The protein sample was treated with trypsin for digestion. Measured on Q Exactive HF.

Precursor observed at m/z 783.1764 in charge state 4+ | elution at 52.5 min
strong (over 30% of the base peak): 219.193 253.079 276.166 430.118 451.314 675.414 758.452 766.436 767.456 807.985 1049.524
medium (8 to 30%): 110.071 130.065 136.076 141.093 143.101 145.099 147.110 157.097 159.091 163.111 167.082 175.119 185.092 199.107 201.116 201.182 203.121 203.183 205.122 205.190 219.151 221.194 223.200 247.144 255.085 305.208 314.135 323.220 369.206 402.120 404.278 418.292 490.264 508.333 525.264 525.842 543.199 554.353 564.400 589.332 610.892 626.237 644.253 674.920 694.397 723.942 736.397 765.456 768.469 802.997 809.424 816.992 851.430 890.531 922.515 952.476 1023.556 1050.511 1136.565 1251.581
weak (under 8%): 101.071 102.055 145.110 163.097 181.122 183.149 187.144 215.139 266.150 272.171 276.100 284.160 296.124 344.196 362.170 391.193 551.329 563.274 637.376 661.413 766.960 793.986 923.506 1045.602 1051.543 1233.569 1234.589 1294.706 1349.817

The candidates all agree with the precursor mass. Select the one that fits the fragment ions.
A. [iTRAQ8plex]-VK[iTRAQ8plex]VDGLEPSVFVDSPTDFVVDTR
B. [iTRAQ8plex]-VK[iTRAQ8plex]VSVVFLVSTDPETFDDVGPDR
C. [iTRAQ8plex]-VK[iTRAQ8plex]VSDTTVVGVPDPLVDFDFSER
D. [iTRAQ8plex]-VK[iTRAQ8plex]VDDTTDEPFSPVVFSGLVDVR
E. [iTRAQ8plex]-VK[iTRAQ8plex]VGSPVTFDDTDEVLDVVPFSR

A, which is [iTRAQ8plex]-VK[iTRAQ8plex]VDGLEPSVFVDSPTDFVVDTR.

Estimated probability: 0.99
Explained peaks:
m/z 102.055: E immonium
m/z 175.119: y1
m/z 266.150: PSV-H2O internal
m/z 276.166: y2
m/z 284.160: PSV internal
m/z 296.124: EPS-H2O internal
m/z 314.135: EPS internal
m/z 362.170: FVD internal
m/z 391.193: y3
m/z 404.278: b1
m/z 490.264: y4
m/z 525.264: y9(2+)
m/z 525.842: b4(2+)
m/z 554.353: b5(2+)
m/z 589.332: y5
m/z 610.892: b6(2+)
m/z 675.414: b7(2+)
m/z 723.942: b8(2+)
m/z 736.397: y6
m/z 758.452: b9-H2O(2+)
m/z 767.456: b9(2+)
m/z 807.985: b10-H2O(2+)
m/z 816.992: b10(2+)
m/z 851.430: y7
m/z 890.531: b11(2+)
m/z 952.476: y8
m/z 1049.524: y9
m/z 1136.565: y10
m/z 1233.569: y11-H2O
m/z 1251.581: y11
m/z 1349.817: b7